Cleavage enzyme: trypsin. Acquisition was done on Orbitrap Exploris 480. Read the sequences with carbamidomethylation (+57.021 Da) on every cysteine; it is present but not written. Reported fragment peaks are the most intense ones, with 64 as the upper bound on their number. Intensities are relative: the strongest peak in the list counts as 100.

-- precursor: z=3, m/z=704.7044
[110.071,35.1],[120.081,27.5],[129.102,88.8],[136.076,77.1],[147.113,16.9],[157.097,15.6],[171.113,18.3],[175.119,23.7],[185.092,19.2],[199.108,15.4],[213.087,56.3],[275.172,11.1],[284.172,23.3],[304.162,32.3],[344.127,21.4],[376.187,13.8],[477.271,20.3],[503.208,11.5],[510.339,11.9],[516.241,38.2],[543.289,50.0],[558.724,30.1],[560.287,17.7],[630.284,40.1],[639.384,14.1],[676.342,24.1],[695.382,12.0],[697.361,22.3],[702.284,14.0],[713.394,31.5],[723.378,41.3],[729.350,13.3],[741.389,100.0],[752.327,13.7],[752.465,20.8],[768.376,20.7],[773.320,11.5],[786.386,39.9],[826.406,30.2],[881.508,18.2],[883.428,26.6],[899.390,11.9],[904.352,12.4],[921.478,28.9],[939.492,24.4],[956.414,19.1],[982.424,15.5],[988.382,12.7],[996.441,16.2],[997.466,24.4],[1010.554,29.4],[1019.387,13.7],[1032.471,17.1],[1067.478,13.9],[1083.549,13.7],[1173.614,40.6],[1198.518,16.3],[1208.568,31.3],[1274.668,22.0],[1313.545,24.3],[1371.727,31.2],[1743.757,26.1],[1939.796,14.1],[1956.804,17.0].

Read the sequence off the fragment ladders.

The precursor appears at m/z 704.7044 with charge 3+; its neutral mass is 2111.091 Da.

y series | from C-terminus | start H2O + H+ (19.018):
y1 147.113: +128.095 = K
y2 284.172: +137.059 = H
y4 510.339: +226.167 = maybe L/I + L/I
y5 639.384: +129.045 = E
y6 752.465: +113.081 = L/I
y7 881.508: +129.043 = E
y8 1010.554: +129.046 = E
y9 1173.614: +163.060 = Y
y10 1274.668: +101.054 = T
y11 1371.727: +97.059 = P
Gap from the last y ion to MH+: 740.37 = a stretch of undetermined residues

The b ions, taken from the N-terminus, build up from a proton (1.007):
b(n) 543.289: +542.282 = a stretch of undetermined residues
b(n) 741.389: +198.100 = a gap consistent with P + T
b(n) 939.492: +198.103 = a gap consistent with P + T

That gives <gap 542.282><gap 198.100>PTYEELE<gap 226.167>HK; these steps do not settle the rest. Mass does not tell L from I, so L stands for either.

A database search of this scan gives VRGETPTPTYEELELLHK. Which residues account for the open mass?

542.282 Da is VRGET, whose residues add up to 542.281.
198.100 Da is PT, whose residues add up to 198.100.
226.167 Da is LL, whose residues add up to 226.168.
Its calculated mass is 2111.090 Da, and the precursor gives 2111.091.

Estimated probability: 99%
Peak annotations:
mz,ion
110.071,H immonium
120.081,b(2)-NH3^2+
129.102,y(1)-H2O
136.076,Y immonium
147.113,y(1)
284.172,y(2)
510.339,y(4)
543.289,b(5)
639.384,y(5)
713.394,a(7)
723.378,b(7)-H2O
741.389,b(7)
752.465,y(6)
881.508,y(7)
921.478,b(9)-H2O
939.492,b(9)
1010.554,y(8)
1173.614,y(9)
1274.668,y(10)
1371.727,y(11)